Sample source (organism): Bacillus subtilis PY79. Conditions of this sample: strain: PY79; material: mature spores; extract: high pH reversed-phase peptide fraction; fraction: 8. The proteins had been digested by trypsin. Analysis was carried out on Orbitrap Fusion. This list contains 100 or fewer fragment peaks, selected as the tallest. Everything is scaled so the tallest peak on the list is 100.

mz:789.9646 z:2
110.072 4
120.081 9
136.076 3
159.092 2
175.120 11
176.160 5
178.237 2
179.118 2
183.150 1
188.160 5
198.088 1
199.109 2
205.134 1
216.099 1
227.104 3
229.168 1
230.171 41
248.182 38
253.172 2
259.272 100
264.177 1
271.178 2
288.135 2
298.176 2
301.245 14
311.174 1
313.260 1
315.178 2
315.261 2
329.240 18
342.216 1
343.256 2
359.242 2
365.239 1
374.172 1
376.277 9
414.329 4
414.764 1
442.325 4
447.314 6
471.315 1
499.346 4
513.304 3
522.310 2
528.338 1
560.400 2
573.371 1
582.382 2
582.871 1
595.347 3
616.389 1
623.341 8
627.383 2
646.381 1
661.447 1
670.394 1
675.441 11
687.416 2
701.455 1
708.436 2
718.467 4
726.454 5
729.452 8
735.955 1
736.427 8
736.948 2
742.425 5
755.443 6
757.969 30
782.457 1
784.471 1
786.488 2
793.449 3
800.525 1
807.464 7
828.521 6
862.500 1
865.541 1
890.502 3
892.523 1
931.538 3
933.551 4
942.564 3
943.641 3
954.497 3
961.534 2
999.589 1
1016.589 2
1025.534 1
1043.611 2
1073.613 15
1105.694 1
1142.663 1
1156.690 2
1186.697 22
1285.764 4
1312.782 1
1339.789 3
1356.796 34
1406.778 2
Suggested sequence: [+229.1629]-VIGM[+15.9949]FVNTLALR
Confidence in the match: leaning, 75%
Lower-ranked matches: [+229.1629]-VLGM[+15.9949]FVNTLALR, doubtful, 15%
The I/L forms fit the peaks equally well.
Observed mass: 1577.915 Da
Ion assignments (first sequence): 230.171 -> intact tag | 757.969 -> parent-CH4SO 2+ | 1186.697 -> y11-CH4SO | 329.240 -> b1 | 1073.613 -> y10-CH4SO | 301.245 -> a1 | 175.120 -> y1 | 120.081 -> F immonium | 729.452 -> b5-CH4SO | 828.521 -> b6-CH4SO | 442.325 -> b2 | 414.329 -> a2 | 499.346 -> b3 | 933.551 -> y8 | 793.449 -> b5 | 942.564 -> b7-CH4SO | 582.382 -> b4-CH4SO | 1043.611 -> b8-CH4SO | 1016.589 -> y9-CH4SO | 786.488 -> y7 | 687.416 -> y6 | 271.178 -> y2-NH3 | 1156.690 -> b9-CH4SO | 359.242 -> y3 | 573.371 -> y5 | 342.216 -> y3-NH3 | 646.381 -> b4 | 892.523 -> b6 | 670.394 -> y6-NH3